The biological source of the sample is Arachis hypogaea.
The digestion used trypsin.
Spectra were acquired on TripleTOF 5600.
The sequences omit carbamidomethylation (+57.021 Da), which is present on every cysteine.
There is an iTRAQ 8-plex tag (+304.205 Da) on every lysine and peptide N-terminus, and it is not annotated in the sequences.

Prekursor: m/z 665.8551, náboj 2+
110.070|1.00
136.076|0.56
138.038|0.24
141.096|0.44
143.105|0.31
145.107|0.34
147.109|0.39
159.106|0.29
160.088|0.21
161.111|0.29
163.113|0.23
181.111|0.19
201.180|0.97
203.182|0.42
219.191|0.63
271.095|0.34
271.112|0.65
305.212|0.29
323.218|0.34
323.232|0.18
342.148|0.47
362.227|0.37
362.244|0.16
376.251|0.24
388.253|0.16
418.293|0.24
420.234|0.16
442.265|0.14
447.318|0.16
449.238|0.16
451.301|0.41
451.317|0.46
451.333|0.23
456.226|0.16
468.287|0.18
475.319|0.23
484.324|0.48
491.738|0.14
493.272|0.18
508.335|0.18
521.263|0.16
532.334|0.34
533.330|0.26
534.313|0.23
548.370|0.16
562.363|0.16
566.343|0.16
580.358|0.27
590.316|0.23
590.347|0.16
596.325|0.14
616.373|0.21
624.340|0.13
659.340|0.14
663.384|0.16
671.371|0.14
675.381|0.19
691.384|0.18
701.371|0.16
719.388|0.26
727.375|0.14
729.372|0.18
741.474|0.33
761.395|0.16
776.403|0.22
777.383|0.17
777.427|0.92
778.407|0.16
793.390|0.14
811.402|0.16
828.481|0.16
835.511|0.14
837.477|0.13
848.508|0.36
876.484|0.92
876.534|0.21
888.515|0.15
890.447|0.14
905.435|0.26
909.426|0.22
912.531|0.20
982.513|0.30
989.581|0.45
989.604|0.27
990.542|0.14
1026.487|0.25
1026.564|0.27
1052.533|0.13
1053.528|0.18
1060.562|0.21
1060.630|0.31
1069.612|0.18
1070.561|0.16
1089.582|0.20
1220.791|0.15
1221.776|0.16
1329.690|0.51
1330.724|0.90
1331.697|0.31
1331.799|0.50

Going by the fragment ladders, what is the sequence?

Converting the precursor at m/z 665.8551 (2+) to neutral mass gives 1329.696 Da.

b-ion ladder, read starting at the N-terminus, from a single proton (1.007):
b2 475.319: +474.312 = a gap that may be A + V, or G + L/I, after taking off the terminal +304.21 (this step gives no order)
b3 532.334: +57.015 = G
b4 663.384: +131.050 = M
b5 777.427: +114.043 = N
b6 876.484: +99.057 = V
b7 989.581: +113.097 = L/I
b8 1060.630: +71.049 = A
From the last b ion to the whole peptide (MH+ - H2O): 252.06 = a gap that this step does not resolve

What the steps support is (474.312 Da)GMNVLA(252.06 Da); they leave the rest open. Leu and Ile weigh the same, so both are written L.

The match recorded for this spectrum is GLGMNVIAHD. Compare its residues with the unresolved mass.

[+304.2054]-GL weighs 474.311, for the gap of 474.312.
HD weighs 252.086, for the gap of 252.06.
The peptide's calculated mass is 1329.702 Da.

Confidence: confident
Peak labels: 342.15 [y3 +AHD]; 475.32 [b2 +GL]; 532.33 [b3 +G]; 663.38 [b4 +M]; 777.43 [b5 +N]; 876.48 [b6 +V]; 989.58 [b7 +I]; 1060.63 [b8 +A]; 590.35 [b9-H2O^2]; 447.32 [a2]; 1330.72 [prec]; 110.07 [immonium H]; 305.21 [intact tag]